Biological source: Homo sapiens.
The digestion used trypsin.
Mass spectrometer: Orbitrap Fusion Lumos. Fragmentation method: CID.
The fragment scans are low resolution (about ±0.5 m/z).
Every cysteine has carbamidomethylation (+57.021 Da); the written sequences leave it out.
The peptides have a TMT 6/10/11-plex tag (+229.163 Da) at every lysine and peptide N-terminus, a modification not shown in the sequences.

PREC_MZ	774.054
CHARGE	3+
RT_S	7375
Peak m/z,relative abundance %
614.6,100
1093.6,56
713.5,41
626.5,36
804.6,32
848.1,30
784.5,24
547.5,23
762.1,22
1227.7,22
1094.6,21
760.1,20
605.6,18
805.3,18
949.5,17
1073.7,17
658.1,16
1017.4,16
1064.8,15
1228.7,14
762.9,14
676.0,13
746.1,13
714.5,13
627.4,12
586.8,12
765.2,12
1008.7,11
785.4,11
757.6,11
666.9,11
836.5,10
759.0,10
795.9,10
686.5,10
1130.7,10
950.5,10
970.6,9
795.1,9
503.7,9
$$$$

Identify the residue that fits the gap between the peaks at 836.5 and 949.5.
The difference is 113.0, which corresponds to leucine or isoleucine (L/I), residue mass 113.1.

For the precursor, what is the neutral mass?
Take the m/z, subtract 1.00728, multiply what remains by 3, and you get 2319.140 Da.

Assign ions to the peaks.
614.6: y10 2+, 1093.6: b8, 713.5: y6, 626.5: y5, 804.6: b12 2+, 848.1: b13 2+, 784.5: y7, 1227.7: y10, 1094.6: b8 iso1, 760.1: b11-H2O 2+, 949.5: b6, 1073.7: b17 2+, 658.1: y11 2+, 1017.4: b16 2+, 1064.8: b17-H2O 2+, 1228.7: y10 iso1, 676.0: b10 2+, 714.5: y6 iso1, 627.4: y5 iso1, 785.4: y7 iso1, 666.9: b10-H2O 2+, 836.5: b5, 686.5: y12 2+, 1130.7: y9, 950.5: b6 iso1, 970.6: y8

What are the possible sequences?
MVESCLGSPCWASPQLLR
P(correct): 0.99
Lower-ranked matches: none